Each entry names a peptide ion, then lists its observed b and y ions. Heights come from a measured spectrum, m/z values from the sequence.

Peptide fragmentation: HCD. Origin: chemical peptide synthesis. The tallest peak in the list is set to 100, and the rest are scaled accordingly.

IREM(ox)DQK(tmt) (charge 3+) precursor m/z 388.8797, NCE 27
270.192 10 b2
273.639 10 b4++
331.152 10 b5++
376.276 100 y1
399.235 9 b3
504.334 9 y2
526.274 11 y6++
546.270 14 b4
619.361 5 y3
661.297 17 b5

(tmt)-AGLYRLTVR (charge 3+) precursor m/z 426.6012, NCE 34
175.119 88 y1
274.187 12 y2
301.207 6 b1
322.714 3 y5++
358.229 44 b2
375.235 44 y3
395.742 53 b5++
404.245 3 y6++
452.284 9 b6++
471.313 100 b3
488.319 69 y4
502.808 62 b7++
552.342 44 b8++
634.376 16 b4

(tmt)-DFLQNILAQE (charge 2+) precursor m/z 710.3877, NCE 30
148.060 4 y1
276.119 44 y2
345.197 4 b1
347.156 22 y3
460.240 7 y4
492.266 10 b2
573.324 5 y5
605.350 26 b3
733.408 34 b4
847.451 100 b5
960.535 70 b6
1073.619 53 b7
1144.656 35 b8

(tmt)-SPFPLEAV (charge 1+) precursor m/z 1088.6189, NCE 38
118.086 6 y1
189.123 3 y2
317.202 100 b1
318.166 5 y3
414.255 12 b2
431.250 2 y4
528.303 26 y5
561.323 94 b3
658.376 6 b4
675.371 3 y6
771.460 16 b5
772.424 3 y7
900.503 18 b6
971.540 4 b7

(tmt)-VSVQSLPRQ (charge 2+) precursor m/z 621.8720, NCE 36
147.076 9 y1
329.239 43 b1
400.230 22 y3
416.271 27 b2
513.314 8 y4
515.339 25 b3
548.837 47 b8++
600.346 24 y5
643.398 41 b4
728.405 18 y6
730.430 86 b5
827.473 22 y7
843.514 55 b6
914.505 100 y8
940.567 3 b7

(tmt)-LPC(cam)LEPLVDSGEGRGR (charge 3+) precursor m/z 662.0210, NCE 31
223.135 21 y4++
343.254 50 b1
359.683 93 y7++
571.799 57 y11++
600.338 14 b3
713.422 14 b4
718.359 14 y7
821.404 100 y15++
833.386 7 y8
842.464 50 b5
1142.591 7 y11
1266.697 21 b9

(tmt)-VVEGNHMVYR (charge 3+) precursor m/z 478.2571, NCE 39
175.119 53 y1
329.239 57 b1
338.182 27 y2
353.179 26 y5++
428.307 43 b2
433.240 20 b6++
437.251 83 y3
438.711 3 y7++
498.760 2 b7++
503.232 2 y8++
552.766 2 y9++
557.350 32 b3
568.291 100 y4
614.371 33 b4
705.350 12 y5
728.414 58 b5
819.393 2 y6
865.473 2 b6
876.414 4 y7
1005.457 4 y8
1104.526 2 y9

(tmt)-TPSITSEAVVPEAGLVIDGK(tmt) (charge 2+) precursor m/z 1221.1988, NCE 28
331.218 31 b1
376.276 4 y1
433.297 83 y2
515.303 3 b3
548.324 14 y3
628.387 14 b4
661.408 11 y4
729.434 9 b5
760.477 7 y5
816.466 4 b6
873.561 2 y6
930.582 8 y7
945.509 12 b7
1001.619 7 y8
1016.546 13 b8
1056.094 7 y19++
1115.615 32 b9
1130.662 2 y9
1214.683 90 b10
1227.715 100 y10
1326.783 23 y11
1425.851 6 y12
1440.778 3 b12
1496.889 6 y13
1511.815 2 b13
1625.931 2 y14
1681.921 1 b15
1712.963 2 y15
1780.989 1 b16
1814.011 3 y16

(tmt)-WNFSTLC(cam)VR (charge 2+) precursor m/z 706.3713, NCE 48
175.119 98 y1
274.187 16 y2
416.250 54 b1
434.218 10 y3
530.292 100 b2
547.302 7 y4
648.350 5 y5
677.361 31 b3
735.382 7 y6
764.393 31 b4
865.441 10 b5
882.450 3 y7
996.493 3 y8

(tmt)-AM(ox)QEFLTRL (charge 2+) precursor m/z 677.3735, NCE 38
132.102 5 y1
288.203 26 y2
301.207 95 b1
389.251 26 y3
448.243 16 b2
502.335 16 y4
576.301 16 b3
611.826 32 b8++
649.403 100 y5
705.344 63 b4
778.446 26 y6
852.412 42 b5
906.504 47 y7
965.496 16 b6
1053.540 5 y8
1066.544 5 b7